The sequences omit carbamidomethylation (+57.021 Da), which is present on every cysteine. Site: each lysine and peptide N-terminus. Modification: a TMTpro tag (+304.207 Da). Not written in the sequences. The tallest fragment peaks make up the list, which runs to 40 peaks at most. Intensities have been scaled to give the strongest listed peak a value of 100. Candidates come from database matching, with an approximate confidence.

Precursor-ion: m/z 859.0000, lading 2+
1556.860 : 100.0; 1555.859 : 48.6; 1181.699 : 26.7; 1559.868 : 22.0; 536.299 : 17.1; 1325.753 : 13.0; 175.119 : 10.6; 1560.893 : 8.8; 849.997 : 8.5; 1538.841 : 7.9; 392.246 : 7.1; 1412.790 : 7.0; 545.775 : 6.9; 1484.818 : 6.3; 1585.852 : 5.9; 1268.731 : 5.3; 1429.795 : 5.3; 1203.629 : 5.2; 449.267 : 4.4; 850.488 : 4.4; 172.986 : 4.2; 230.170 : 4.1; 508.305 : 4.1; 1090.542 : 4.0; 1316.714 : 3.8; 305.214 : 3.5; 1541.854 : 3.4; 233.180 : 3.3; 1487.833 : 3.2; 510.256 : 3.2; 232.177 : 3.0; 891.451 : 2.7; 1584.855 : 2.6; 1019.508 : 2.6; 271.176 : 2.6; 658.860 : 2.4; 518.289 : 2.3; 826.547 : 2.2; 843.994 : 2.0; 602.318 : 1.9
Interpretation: SGSPGSNQALLLLR
How sure: firm, 99%
Mods: only the fixed ones
Chemical formula: C68[13C]7H130N20[15N]2O23
Share of listed intensity explained: 35%
Protein: Leucine-rich PPR motif-containing protein, mitochondrial (Lrpprc, Q6PB66)
Observed mass: 1715.985 Da
Ions assigned:
mz,ion
175.119,y1
271.176,y2-NH3
305.214,intact tag
392.246,b1
449.267,b2
508.305,a3
518.289,b3-H2O
536.299,b3
826.547,y7
849.997,precursor-H2O 2+
850.488,precursor-NH3 2+
891.451,b7
1019.508,b8
1090.542,b9
1181.699,y11
1203.629,b10
1268.731,y12
1316.714,b11
1325.753,y13
1429.795,b12

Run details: Species of origin: Mus musculus. Recorded for this sample: extract: streptavidin-enriched biotinylated proteins; fraction: fraction 10. Proteins were digested with trypsin. Precursor fragmentation: HCD.